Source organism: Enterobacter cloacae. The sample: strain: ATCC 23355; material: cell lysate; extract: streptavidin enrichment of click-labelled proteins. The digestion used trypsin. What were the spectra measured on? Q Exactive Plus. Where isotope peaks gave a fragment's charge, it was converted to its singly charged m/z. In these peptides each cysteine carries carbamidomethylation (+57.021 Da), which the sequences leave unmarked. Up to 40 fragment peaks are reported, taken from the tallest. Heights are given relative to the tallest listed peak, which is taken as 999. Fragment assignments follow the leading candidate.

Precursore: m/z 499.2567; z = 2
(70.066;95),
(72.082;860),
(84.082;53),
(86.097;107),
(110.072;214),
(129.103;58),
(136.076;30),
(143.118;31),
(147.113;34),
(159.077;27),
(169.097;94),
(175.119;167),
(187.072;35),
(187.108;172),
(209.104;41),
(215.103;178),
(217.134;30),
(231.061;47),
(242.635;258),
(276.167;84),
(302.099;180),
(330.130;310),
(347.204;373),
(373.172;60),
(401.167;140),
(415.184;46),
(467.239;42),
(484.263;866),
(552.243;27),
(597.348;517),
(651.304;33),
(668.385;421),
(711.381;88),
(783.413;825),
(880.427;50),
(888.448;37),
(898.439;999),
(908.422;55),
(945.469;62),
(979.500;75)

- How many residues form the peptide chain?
  Its length is 9 residues.

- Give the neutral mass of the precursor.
  Neutral mass = 2 × (m/z − 1.00728) = 996.499 Da.

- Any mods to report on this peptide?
  No reportable modification.

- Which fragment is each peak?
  [(175.119, "y1 +R"), (276.167, "y2 +T"), (347.204, "y3 +A"), (484.263, "y4 +H"), (242.635, "y4 2+"), (597.348, "y5 +L"), (668.385, "y6 +A"), (783.413, "y7 +D"), (898.439, "y8 +D"), (215.103, "b2 +VD"), (330.130, "b3 +D"), (401.167, "b4 +A"), (651.304, "b6 +LH"), (467.239, "y4-NH3"), (880.427, "y8-H2O"), (187.108, "a2"), (373.172, "a4"), (159.077, "internal DA-CO"), (187.072, "internal DA"), (209.104, "internal HA"), (231.061, "internal DD"), (302.099, "internal DDA"), (415.184, "internal DDAL"), (72.082, "imm. V"), (86.097, "imm. L/I"), (110.072, "imm. H")]

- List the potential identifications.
  VDDALHATR
Certainty: 99%